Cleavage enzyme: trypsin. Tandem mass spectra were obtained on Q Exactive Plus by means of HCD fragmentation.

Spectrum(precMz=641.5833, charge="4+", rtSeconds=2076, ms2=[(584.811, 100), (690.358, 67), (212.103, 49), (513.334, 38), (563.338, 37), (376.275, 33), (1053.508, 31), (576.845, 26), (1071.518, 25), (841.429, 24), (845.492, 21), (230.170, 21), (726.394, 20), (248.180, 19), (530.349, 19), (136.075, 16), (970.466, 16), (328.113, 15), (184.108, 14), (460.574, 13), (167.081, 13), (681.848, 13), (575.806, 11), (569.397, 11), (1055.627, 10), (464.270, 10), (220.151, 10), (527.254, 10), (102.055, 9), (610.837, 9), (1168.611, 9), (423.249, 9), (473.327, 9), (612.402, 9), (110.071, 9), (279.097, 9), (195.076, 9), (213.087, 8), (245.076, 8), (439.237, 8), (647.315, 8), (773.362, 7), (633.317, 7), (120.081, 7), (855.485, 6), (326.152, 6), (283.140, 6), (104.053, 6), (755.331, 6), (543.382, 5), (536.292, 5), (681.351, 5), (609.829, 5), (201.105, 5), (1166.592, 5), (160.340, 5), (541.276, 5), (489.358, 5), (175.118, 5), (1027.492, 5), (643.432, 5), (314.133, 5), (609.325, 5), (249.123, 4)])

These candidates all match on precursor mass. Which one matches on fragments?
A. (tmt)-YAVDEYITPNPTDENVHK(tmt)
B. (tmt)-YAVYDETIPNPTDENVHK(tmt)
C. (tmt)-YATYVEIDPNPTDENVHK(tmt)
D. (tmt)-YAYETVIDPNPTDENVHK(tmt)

(tmt)-YAVYDETIPNPTDENVHK(tmt), labeled B. Ion matches (b and y): 12 for A, 14 for B, 10 for C and 10 for D.

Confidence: secure
Fragment assignments: 102.055 = immonium E | 110.071 = immonium H | 136.075 = immonium Y | 184.108 = internal-PN-CO | 212.103 = internal-PN | 230.170 = intact tag | 245.076 = internal-DE | 279.097 = internal-YD | 314.133 = internal-PTD | 376.275 = y1 | 460.574 = y10+++ | 464.270 = b2 | 513.334 = y2 | 563.338 = b3 | 575.806 = y8-H2O++ | 584.811 = y8++ | 612.402 = y3 | 633.317 = y9-NH3++ | 681.351 = y10-H2O++ | 681.848 = y10-NH3++ | 690.358 = y10++ | 726.394 = b4 | 841.429 = b5 | 855.485 = y5 | 970.466 = b6 | 1053.508 = b7-H2O | 1071.518 = b7 | 1166.592 = b8-H2O | 1168.611 = y8